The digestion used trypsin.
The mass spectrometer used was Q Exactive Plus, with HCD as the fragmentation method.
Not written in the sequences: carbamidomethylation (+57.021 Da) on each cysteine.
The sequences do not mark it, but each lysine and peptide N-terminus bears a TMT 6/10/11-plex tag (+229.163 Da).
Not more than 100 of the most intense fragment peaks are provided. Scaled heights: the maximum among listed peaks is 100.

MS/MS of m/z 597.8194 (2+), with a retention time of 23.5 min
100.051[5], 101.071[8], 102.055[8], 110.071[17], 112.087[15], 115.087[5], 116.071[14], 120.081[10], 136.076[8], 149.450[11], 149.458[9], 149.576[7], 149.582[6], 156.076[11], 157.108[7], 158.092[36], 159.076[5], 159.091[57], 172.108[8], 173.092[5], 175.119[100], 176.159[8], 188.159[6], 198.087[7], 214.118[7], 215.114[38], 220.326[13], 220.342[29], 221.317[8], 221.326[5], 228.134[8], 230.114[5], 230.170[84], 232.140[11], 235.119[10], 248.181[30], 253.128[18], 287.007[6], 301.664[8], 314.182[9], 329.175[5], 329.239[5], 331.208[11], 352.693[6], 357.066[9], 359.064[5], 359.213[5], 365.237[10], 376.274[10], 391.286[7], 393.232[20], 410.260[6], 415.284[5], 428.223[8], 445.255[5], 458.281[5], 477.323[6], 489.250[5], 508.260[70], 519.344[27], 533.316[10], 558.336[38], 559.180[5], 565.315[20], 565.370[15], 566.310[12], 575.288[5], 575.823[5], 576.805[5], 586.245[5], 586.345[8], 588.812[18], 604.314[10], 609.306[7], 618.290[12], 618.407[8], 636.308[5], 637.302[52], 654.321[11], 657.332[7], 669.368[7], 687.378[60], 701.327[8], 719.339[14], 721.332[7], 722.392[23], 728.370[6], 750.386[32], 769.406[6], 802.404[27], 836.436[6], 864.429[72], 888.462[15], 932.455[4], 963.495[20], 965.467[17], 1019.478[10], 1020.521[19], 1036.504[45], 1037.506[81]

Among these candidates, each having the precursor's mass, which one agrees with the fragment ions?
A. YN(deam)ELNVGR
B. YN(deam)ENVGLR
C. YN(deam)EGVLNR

Answer: A

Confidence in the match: 99%
Peak annotations: [(175.119, "y1"), (232.140, "y2"), (331.208, "y3"), (445.255, "y4"), (558.336, "y5"), (687.378, "y6"), (802.404, "y7"), (393.232, "b1"), (508.260, "b2"), (637.302, "b3"), (750.386, "b4"), (864.429, "b5"), (963.495, "b6"), (1020.521, "b7"), (157.108, "y1-H2O"), (158.092, "y1-NH3"), (215.114, "y2-NH3"), (314.182, "y3-NH3"), (428.223, "y4-NH3"), (669.368, "y6-H2O"), (365.237, "a1"), (609.306, "a3"), (722.392, "a4"), (836.436, "a5"), (588.812, "prec-H2O++"), (214.118, "int(NV)"), (228.134, "int(LN)"), (102.055, "immonium E"), (112.087, "immonium R-NH3"), (136.076, "immonium Y"), (230.170, "whole tag")]